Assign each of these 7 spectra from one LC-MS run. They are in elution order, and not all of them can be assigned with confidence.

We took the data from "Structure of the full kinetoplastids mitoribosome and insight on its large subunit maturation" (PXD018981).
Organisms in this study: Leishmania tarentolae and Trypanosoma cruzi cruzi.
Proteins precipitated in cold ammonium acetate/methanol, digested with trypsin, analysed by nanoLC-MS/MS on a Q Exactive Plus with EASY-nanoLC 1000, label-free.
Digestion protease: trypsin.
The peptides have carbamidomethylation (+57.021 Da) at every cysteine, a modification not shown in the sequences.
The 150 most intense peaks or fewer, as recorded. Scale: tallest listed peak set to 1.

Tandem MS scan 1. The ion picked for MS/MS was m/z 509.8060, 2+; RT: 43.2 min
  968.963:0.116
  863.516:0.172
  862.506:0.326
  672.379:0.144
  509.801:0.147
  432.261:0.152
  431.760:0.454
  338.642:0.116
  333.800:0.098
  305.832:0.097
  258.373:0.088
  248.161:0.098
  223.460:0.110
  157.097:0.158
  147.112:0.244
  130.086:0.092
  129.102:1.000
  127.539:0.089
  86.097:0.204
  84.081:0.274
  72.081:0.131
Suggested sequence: GVPVRYVTK [0.85]
Elemental formula: C47H79N13O12; Calculated mass: 1017.5971 Da
Fragment matches:
m/z 129.102: a2+
m/z 431.760: y7++
m/z 862.506: y7+
m/z 84.081: imm. K-NH3
m/z 147.112: y1+
m/z 863.516: y7+ 13C
m/z 157.097: b2+
m/z 432.261: y7++ 13C
m/z 509.801: prec++
m/z 672.379: b6+
m/z 72.081: imm. V
m/z 248.161: y2+
m/z 130.086: y1-NH3+

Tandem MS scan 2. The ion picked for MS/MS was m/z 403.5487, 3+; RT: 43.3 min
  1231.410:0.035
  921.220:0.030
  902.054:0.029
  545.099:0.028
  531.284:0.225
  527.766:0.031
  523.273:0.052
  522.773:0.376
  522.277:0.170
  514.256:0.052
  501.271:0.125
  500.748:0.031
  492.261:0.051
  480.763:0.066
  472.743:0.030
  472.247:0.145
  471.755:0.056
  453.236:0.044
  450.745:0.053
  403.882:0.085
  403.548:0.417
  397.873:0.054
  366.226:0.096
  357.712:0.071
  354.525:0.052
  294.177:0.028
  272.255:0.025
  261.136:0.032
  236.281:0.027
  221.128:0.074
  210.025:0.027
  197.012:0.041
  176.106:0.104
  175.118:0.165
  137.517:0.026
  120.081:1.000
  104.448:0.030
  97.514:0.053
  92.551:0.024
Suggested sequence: FTNDRLMRR [0.70]
Fragment matches:
m/z 120.081: imm. F
m/z 403.548: prec+++
m/z 522.773: y8-NH3++
m/z 531.284: y8++
m/z 522.277: y8-H2O++
m/z 175.118: y1+
m/z 472.247: y7-NH3++
m/z 366.226: y5++
m/z 403.882: prec+++ 13C
m/z 221.128: a2+
m/z 357.712: y5-NH3++
m/z 480.763: y7++
m/z 471.755: y7-H2O++
m/z 397.873: prec-NH3+++
m/z 354.525: y8+++
m/z 523.273: y8-NH3++ 13C

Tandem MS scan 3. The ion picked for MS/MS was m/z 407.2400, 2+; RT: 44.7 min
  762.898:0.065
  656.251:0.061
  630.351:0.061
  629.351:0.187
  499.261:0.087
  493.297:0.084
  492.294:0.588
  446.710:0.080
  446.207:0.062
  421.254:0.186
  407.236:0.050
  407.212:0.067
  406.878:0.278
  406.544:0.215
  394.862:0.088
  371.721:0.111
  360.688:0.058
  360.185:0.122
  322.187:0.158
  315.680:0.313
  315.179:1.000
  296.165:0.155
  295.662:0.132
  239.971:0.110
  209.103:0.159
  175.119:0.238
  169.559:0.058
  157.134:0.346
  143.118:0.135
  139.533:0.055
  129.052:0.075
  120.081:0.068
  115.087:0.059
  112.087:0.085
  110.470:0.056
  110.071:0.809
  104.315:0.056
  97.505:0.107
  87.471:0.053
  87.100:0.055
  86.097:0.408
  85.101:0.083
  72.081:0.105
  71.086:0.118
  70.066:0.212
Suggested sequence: ALHAFVR [0.85]
Elemental formula: C38H60N12O8; Calculated mass: 812.4657 Da
Fragment matches:
m/z 315.179: y5++
m/z 110.071: imm. H
m/z 492.294: y4+
m/z 86.097: imm. L/I
m/z 157.134: a2+
m/z 315.680: y5++ 13C
m/z 175.119: y1+
m/z 629.351: y5+
m/z 421.254: y3+
m/z 209.103: int. HA
m/z 322.187: b3+
m/z 371.721: y6++
m/z 72.081: imm. V
m/z 112.087: imm. R-NH3
m/z 493.297: y4+ 13C
m/z 120.081: imm. F
m/z 630.351: y5+ 13C
m/z 87.100: imm. L/I 13C

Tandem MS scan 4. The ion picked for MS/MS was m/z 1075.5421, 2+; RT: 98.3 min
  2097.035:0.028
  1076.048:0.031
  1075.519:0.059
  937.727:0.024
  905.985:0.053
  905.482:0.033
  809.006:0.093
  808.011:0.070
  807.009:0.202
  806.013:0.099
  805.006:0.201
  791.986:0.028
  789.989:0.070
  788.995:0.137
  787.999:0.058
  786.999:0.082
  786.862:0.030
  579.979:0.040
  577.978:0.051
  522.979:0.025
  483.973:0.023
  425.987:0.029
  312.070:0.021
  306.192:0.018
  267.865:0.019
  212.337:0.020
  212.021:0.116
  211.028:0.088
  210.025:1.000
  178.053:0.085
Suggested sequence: no confident match

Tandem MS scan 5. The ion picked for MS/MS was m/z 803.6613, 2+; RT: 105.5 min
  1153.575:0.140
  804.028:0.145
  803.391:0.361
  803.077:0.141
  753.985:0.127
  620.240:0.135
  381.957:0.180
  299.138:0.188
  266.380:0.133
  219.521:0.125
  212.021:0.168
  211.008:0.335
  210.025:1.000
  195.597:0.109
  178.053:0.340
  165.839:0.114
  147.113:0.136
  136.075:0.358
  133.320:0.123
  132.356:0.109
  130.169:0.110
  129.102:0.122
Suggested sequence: unknown

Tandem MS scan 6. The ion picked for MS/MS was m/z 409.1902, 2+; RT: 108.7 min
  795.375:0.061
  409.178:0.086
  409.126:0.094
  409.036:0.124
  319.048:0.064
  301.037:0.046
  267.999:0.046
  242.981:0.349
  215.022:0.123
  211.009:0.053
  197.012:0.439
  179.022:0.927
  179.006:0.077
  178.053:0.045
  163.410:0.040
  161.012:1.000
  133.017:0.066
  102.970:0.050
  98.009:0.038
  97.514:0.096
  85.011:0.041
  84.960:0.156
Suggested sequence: not identified

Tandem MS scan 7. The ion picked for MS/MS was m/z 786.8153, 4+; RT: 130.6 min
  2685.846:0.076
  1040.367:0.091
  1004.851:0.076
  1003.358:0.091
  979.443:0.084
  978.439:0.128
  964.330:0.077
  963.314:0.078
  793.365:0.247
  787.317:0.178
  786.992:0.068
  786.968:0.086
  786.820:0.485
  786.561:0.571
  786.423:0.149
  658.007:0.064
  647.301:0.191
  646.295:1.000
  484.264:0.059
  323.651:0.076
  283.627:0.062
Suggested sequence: not identified